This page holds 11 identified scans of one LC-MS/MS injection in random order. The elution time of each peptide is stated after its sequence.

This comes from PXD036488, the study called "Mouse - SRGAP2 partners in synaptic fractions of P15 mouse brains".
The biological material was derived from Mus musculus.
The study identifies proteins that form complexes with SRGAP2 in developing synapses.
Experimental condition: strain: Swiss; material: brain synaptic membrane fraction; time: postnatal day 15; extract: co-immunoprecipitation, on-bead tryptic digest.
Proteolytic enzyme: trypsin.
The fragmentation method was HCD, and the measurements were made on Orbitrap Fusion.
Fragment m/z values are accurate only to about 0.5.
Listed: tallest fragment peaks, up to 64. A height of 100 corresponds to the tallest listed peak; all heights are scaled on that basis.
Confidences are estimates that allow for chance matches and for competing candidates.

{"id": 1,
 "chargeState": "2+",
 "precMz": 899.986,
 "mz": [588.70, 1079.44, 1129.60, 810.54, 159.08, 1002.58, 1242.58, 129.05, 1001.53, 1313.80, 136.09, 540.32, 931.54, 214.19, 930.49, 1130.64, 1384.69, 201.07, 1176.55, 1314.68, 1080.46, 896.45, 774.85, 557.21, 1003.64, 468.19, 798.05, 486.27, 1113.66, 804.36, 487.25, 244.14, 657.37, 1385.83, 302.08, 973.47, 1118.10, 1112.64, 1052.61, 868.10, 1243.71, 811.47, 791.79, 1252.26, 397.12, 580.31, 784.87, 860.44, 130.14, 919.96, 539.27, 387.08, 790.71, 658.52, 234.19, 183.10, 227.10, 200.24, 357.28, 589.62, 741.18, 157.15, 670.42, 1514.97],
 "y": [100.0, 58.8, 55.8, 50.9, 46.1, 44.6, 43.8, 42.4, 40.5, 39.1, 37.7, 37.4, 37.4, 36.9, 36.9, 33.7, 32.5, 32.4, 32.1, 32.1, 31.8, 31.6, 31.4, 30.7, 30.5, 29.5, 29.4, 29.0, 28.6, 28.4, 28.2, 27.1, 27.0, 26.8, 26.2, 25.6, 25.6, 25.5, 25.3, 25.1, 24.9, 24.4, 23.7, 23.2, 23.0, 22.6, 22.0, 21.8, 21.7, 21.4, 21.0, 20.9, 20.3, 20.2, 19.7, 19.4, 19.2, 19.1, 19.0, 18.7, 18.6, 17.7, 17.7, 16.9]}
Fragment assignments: 129.05 = y(1)-H2O, 183.10 = b(2)-H2O, 201.07 = b(2), 302.08 = b(3), 357.28 = y(3)-NH3, 397.12 = b(4)-H2O, 468.19 = b(5)-H2O, 486.27 = b(5), 539.27 = b(6)-H2O, 557.21 = b(6), 657.37 = y(12)²⁺, 670.42 = b(7), 930.49 = y(8), 1001.53 = y(9), 1112.64 = y(10)-NH3, 1129.60 = y(10), 1130.64 = y(10) M+1, 1242.58 = y(11), 1243.71 = y(11) M+1, 1313.80 = y(12), 1314.68 = y(12) M+1, 1384.69 = y(13), 1385.83 = y(13) M+1
Peptide matches:
1) AETLAALQAANEELRAK [0.99]
Retention time: 46.3 min

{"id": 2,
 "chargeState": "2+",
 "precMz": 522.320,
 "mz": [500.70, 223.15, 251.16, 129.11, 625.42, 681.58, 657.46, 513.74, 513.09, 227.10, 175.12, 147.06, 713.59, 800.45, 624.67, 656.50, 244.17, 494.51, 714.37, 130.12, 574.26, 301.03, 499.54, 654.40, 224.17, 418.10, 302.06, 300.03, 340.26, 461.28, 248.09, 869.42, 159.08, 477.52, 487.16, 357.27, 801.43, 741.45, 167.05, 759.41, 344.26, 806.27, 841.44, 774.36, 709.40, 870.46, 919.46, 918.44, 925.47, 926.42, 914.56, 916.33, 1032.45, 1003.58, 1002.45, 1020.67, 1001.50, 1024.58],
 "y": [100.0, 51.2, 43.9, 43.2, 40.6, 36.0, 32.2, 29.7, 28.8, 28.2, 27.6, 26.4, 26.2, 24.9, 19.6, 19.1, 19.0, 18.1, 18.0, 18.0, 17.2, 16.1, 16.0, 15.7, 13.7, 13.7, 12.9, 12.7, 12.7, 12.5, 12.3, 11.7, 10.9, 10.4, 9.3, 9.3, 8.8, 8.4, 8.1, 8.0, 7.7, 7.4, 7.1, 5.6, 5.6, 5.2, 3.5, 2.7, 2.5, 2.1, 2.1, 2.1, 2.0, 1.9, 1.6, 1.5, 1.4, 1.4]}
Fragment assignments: 175.12 = y(1), 227.10 = b(2)-NH3, 244.17 = b(2), 340.26 = b(3)-NH3, 344.26 = y(6)²⁺, 357.27 = b(3), 461.28 = y(4), 513.09 = precursor-H2O²⁺, 574.26 = y(5), 654.40 = b(6), 741.45 = b(7), 800.45 = y(7), 801.43 = y(7) M+1, 841.44 = a(8), 869.42 = b(8), 870.46 = b(8) M+1
Peptide matches:
1) SRILIASQR [0.99]
Retention time: 18.3 min

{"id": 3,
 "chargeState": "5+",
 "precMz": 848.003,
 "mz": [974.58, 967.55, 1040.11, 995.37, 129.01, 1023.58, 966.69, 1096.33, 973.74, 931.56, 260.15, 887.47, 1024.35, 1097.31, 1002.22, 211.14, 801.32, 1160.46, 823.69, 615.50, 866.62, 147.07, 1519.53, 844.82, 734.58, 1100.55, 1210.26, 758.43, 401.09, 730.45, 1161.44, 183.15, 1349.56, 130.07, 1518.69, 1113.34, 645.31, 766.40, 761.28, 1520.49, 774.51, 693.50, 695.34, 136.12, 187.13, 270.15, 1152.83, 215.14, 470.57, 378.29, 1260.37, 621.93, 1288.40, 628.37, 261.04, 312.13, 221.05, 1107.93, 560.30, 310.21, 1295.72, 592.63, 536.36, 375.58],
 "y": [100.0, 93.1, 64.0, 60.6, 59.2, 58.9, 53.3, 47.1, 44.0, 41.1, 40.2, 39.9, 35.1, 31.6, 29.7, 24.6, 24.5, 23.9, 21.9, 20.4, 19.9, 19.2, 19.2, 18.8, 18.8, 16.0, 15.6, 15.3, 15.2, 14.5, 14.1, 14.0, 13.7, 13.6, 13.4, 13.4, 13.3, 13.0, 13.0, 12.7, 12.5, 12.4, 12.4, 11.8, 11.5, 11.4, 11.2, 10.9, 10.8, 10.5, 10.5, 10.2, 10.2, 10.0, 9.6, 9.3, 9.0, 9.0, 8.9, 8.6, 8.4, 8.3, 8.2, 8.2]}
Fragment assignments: 129.01 = y(1)-H2O, 147.07 = y(1), 260.15 = y(2), 401.09 = y(7)²⁺ or b(7)²⁺, 693.50 = y(20)³⁺, 801.32 = y(7), 823.69 = b(15)²⁺ or y(15)²⁺, 887.47 = b(8), 931.56 = b(17)²⁺, 1023.58 = b(19)²⁺, 1096.33 = y(21)²⁺, 1152.83 = y(22)²⁺, 1160.46 = b(11), 1260.37 = b(24)²⁺, 1295.72 = b(25)²⁺, 1518.69 = y(14)
Peptide matches:
1) SQERDALSDSAKLEDSEAILMGDGAKPGVSETFSSHDDIK [0.99]
Retention time: 57.1 min

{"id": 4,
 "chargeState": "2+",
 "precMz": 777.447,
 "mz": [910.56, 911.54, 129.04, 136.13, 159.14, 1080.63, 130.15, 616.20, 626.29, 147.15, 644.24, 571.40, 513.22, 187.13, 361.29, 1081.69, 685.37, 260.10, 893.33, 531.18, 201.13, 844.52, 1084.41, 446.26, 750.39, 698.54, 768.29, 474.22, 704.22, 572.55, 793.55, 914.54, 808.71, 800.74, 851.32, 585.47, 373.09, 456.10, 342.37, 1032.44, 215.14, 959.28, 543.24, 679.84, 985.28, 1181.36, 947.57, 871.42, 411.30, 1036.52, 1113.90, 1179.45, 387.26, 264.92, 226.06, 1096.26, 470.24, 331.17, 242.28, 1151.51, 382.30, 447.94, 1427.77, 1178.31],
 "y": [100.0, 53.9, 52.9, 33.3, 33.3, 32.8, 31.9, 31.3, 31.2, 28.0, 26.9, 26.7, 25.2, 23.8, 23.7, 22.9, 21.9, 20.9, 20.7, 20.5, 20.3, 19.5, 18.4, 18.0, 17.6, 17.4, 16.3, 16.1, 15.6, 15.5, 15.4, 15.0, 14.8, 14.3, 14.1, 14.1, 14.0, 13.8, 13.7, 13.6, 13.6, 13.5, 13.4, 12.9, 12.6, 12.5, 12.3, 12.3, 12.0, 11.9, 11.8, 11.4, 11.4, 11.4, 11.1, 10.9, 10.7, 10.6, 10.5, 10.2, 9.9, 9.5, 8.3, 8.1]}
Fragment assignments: 129.04 = y(1)-H2O, 147.15 = y(1), 159.14 = b(2), 242.28 = y(2)-H2O, 260.10 = y(2), 361.29 = b(4), 373.09 = y(3), 446.26 = a(5), 456.10 = b(5)-H2O or y(8)²⁺, 474.22 = b(5) or y(4), 513.22 = b(6)-H2O, 531.18 = b(6), 571.40 = y(5), 626.29 = b(7)-H2O, 644.24 = b(7), 685.37 = y(6), 698.54 = y(13)²⁺, 768.29 = precursor-H2O²⁺, 851.32 = b(9)-H2O, 910.56 = y(8), 911.54 = y(8) M+1, 1080.63 = y(10), 1081.69 = y(10) M+1
Peptide matches:
1) TGSDLGIPKNPTIIK [0.99]
Retention time: 38.0 min

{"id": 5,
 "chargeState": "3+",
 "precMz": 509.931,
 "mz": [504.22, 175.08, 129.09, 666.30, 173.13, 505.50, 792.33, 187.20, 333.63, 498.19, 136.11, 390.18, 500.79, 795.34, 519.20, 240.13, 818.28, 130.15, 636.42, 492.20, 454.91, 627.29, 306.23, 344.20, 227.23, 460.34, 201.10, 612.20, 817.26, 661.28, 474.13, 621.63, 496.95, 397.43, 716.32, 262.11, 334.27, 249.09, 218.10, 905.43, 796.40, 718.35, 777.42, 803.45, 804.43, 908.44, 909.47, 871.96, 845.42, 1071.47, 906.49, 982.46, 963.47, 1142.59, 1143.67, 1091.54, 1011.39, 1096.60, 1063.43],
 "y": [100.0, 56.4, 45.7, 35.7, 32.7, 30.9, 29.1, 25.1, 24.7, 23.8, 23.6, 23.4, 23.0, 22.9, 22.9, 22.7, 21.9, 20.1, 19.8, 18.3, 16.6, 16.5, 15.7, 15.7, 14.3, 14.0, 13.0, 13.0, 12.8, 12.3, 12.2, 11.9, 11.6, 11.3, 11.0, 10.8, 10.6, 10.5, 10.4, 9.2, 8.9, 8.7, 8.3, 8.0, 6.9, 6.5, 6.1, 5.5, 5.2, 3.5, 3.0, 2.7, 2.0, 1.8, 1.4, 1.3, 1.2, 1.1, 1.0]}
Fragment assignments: 129.09 = b(2)²⁺, 136.11 = immonium Y, 175.08 = y(1), 240.13 = b(2)-NH3, 262.11 = y(2), 333.63 = y(5)²⁺, 390.18 = y(3), 454.91 = y(7)²⁺, 504.22 = precursor-H2O³⁺, 505.50 = b(8)²⁺, 519.20 = y(4), 627.29 = y(10)-H2O²⁺, 636.42 = y(10)²⁺, 666.30 = y(5), 716.32 = b(6)-NH3, 795.34 = y(6), 796.40 = y(6) M+1, 845.42 = b(7)-NH3, 908.44 = y(7), 1071.47 = y(8), 1142.59 = y(9), 1143.67 = y(9) M+1
Peptide matches:
1) QKEAYLEFEKSR [0.99]
Retention time: 20.6 min

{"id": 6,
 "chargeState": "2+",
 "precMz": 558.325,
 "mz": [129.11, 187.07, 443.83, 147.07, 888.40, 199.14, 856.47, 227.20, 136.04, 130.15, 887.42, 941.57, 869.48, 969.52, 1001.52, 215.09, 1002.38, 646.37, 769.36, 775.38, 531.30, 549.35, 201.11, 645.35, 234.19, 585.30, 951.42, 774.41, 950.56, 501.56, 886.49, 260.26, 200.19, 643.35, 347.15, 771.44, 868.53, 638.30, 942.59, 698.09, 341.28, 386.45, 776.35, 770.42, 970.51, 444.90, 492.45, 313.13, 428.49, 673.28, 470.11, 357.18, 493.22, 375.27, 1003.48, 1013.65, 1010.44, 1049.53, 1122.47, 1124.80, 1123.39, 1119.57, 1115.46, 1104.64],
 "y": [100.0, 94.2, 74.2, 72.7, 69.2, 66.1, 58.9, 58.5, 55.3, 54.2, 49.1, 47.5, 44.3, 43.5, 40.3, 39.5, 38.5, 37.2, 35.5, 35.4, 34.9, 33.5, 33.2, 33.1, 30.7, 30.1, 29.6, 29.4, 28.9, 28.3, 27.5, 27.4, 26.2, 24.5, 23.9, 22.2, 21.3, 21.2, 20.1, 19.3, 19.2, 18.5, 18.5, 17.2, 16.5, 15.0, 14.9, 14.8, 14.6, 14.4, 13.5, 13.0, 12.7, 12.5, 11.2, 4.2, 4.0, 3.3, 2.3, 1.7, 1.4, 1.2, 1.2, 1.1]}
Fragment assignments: 129.11 = y(1)-H2O, 147.07 = y(1), 201.11 = b(2), 260.26 = y(2), 347.15 = y(3), 357.18 = b(3), 470.11 = b(4), 531.30 = y(5), 549.35 = precursor-H2O²⁺, 585.30 = b(5), 646.37 = y(6), 769.36 = b(7), 770.42 = b(7) M+1, 856.47 = b(8), 951.42 = b(9)-H2O, 969.52 = b(9), 970.51 = b(9) M+1
Peptide matches:
1) AERLDLASLK [0.99]
Retention time: 28.9 min

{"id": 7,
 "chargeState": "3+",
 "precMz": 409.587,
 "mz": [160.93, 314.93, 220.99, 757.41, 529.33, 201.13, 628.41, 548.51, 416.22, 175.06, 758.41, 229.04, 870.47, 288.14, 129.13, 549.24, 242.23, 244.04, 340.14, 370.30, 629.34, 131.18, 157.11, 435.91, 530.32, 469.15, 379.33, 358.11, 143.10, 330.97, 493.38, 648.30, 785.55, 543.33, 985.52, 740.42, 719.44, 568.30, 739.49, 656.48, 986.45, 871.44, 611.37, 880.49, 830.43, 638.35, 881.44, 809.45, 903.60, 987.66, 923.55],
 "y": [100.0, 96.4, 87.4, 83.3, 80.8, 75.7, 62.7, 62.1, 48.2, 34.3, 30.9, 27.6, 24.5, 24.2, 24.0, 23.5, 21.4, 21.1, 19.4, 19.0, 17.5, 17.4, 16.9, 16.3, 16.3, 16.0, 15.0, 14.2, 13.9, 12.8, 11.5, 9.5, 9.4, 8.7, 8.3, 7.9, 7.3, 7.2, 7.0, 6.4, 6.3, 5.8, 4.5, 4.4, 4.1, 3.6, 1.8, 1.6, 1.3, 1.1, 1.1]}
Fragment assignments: 157.11 = y(1)-H2O, 175.06 = y(1), 242.23 = b(2), 288.14 = y(2), 314.93 = y(5)²⁺, 340.14 = b(3)-NH3, 370.30 = y(6)-H2O²⁺, 379.33 = y(6)²⁺, 416.22 = y(3), 435.91 = y(7)²⁺, 493.38 = y(8)²⁺, 529.33 = y(4), 530.32 = y(4) M+1, 611.37 = y(5)-NH3, 628.41 = y(5), 629.34 = y(5) M+1, 739.49 = y(6)-H2O, 740.42 = y(6)-NH3, 757.41 = y(6), 758.41 = y(6) M+1, 870.47 = y(7), 871.44 = y(7) M+1, 985.52 = y(8), 986.45 = y(8) M+1
Peptide matches:
1) IQDIEVLKIR [0.99]
Retention time: 41.4 min

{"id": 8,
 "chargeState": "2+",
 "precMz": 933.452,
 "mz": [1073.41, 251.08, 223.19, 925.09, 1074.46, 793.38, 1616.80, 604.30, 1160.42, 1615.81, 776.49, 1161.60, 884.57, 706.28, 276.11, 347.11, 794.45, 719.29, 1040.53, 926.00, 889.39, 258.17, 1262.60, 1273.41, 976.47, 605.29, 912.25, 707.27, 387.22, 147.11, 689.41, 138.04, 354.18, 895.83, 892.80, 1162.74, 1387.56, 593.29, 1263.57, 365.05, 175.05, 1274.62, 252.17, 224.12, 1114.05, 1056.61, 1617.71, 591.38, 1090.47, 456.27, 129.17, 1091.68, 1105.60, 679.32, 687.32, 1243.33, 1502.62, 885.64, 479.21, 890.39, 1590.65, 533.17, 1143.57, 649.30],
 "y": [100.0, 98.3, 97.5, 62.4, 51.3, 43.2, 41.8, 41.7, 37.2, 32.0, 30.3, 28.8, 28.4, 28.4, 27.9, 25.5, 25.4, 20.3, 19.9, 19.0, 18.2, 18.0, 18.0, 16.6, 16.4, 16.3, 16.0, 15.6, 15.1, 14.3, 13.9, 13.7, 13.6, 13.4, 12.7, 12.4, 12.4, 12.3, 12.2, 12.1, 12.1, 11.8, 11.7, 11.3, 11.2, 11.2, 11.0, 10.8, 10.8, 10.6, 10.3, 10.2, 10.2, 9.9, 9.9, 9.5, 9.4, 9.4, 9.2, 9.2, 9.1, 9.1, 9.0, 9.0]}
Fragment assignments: 147.11 = y(1), 223.19 = a(2), 251.08 = b(2), 258.17 = y(2)-H2O, 276.11 = y(2), 347.11 = b(3)-H2O, 365.05 = b(3), 387.22 = y(3)-H2O, 479.21 = b(4), 533.17 = y(4), 593.29 = b(5), 604.30 = y(5), 605.29 = y(5) M+1, 689.41 = b(6)-NH3, 706.28 = b(6), 707.27 = b(6) M+1, 719.29 = y(6), 776.49 = y(7), 793.38 = b(7), 794.45 = b(7) M+1, 889.39 = y(8), 976.47 = y(9), 1073.41 = y(10), 1074.46 = y(10) M+1, 1090.47 = b(10), 1160.42 = y(11), 1161.60 = y(11) M+1, 1262.60 = b(12), 1263.57 = b(12) M+1, 1387.56 = y(13), 1590.65 = b(15), 1615.81 = y(15)
Peptide matches:
1) HINNNLSPSLGDAQEEK [0.99]
Retention time: 23.6 min

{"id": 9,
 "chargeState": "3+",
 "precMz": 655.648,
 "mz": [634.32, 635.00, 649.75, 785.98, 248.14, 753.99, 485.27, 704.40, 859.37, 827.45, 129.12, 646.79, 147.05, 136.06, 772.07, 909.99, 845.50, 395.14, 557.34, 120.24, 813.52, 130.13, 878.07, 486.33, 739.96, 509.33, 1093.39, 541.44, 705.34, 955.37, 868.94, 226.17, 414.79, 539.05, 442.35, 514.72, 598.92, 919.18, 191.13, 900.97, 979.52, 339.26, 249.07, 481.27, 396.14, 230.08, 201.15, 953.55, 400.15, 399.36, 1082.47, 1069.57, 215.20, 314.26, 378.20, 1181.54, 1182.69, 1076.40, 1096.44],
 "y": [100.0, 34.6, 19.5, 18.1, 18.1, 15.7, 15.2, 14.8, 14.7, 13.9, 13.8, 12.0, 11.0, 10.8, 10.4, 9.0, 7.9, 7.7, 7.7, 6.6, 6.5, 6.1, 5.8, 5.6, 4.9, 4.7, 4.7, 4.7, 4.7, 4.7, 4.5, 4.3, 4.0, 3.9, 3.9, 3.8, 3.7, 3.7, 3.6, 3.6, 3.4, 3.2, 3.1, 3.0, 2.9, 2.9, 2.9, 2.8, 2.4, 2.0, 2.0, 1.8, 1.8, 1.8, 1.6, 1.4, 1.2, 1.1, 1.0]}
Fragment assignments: 129.12 = a(1) or y(1)-H2O, 136.06 = immonium Y, 147.05 = y(1), 230.08 = y(2)-H2O, 248.14 = y(2), 395.14 = y(3), 396.14 = y(3) M+1, 442.35 = b(7)²⁺, 481.27 = b(4)-NH3, 557.34 = b(9)²⁺, 649.75 = precursor-H2O³⁺, 704.40 = b(11)²⁺, 785.98 = b(12)²⁺, 859.37 = b(13)²⁺, 900.97 = b(14)-H2O²⁺, 909.99 = b(14)²⁺, 1082.47 = y(8)
Peptide matches:
1) RRANQQETEM(ox)FYFTK [0.99]
Retention time: 22.0 min

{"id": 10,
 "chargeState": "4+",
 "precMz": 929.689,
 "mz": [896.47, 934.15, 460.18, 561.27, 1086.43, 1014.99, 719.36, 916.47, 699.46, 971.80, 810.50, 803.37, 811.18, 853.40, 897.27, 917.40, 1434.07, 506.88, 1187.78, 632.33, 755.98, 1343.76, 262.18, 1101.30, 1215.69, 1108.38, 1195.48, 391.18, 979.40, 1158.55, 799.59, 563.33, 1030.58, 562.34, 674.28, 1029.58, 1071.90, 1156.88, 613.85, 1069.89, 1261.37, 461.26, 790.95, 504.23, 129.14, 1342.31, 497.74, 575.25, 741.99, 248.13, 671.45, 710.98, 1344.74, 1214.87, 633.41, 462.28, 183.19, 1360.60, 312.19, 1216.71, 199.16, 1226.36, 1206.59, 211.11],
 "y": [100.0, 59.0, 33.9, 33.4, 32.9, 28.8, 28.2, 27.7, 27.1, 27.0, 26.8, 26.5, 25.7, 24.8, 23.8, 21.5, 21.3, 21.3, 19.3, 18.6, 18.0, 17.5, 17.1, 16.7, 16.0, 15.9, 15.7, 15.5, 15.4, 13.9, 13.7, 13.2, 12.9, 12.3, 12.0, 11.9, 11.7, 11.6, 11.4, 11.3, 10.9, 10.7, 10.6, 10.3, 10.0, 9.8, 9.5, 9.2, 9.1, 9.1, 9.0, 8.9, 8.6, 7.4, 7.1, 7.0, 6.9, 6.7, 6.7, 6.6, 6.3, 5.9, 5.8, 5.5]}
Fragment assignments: 129.14 = a(1), 262.18 = y(2), 391.18 = y(3), 504.23 = y(4), 506.88 = b(10)²⁺, 561.27 = y(5), 562.34 = y(5) M+1, 563.33 = b(11)²⁺, 613.85 = b(12)²⁺, 632.33 = y(6), 633.41 = y(6) M+1, 699.46 = b(14)²⁺, 719.36 = y(7), 755.98 = b(15)²⁺, 799.59 = b(16)²⁺, 971.80 = b(20)²⁺, 979.40 = y(9), 1108.38 = y(10), 1187.78 = b(24)²⁺, 1195.48 = y(11), 1261.37 = b(25)²⁺, 1343.76 = y(26)-H2O²⁺, 1434.07 = b(28)²⁺
Peptide matches:
1) RGLTHTSSTAITNGLSLGSSESSEFSEEMSAGLESR [0.99]
Retention time: 63.7 min

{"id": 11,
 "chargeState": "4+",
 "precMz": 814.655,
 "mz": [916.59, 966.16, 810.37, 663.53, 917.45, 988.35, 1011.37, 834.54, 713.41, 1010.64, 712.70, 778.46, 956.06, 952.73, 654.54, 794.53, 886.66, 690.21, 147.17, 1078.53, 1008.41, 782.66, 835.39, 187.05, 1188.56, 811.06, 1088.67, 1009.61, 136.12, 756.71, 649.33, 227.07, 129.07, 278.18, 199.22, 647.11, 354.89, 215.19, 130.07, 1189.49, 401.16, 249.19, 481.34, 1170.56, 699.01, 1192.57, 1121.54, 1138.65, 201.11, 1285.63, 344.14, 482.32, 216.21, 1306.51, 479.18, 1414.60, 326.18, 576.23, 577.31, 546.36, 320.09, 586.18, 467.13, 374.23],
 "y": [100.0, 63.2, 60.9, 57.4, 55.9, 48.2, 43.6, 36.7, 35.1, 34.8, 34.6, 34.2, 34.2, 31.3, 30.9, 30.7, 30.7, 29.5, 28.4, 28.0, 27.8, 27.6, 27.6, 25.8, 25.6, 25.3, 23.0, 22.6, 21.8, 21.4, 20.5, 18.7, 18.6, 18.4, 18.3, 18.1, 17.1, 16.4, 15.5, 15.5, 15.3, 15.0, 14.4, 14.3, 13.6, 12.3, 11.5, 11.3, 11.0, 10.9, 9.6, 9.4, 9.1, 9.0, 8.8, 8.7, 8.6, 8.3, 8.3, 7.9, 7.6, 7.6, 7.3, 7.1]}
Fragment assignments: 129.07 = y(1)-H2O, 136.12 = immonium Y, 147.17 = y(1), 201.11 = b(3)²⁺, 278.18 = y(2), 374.23 = y(3)-NH3, 401.16 = b(3), 546.36 = y(9)²⁺, 663.53 = b(11)²⁺, 690.21 = y(17)³⁺, 712.70 = b(12)²⁺, 778.46 = y(13)²⁺, 794.53 = b(13)²⁺, 810.37 = precursor-H2O⁴⁺, 886.66 = b(15)²⁺, 916.59 = y(15)²⁺, 952.73 = y(24)³⁺, 956.06 = b(24)³⁺, 966.16 = y(16)²⁺, 988.35 = b(8), 1078.53 = y(18)²⁺, 1138.65 = b(19)-H2O²⁺, 1170.56 = b(10)-H2O, 1188.56 = b(10), 1189.49 = b(10) M+1, 1192.57 = y(20)²⁺, 1306.51 = y(22)²⁺
Peptide matches:
1) ERDPFEVDLSHVYLAYTEESLRQSLMK [0.99]
Retention time: 91.0 min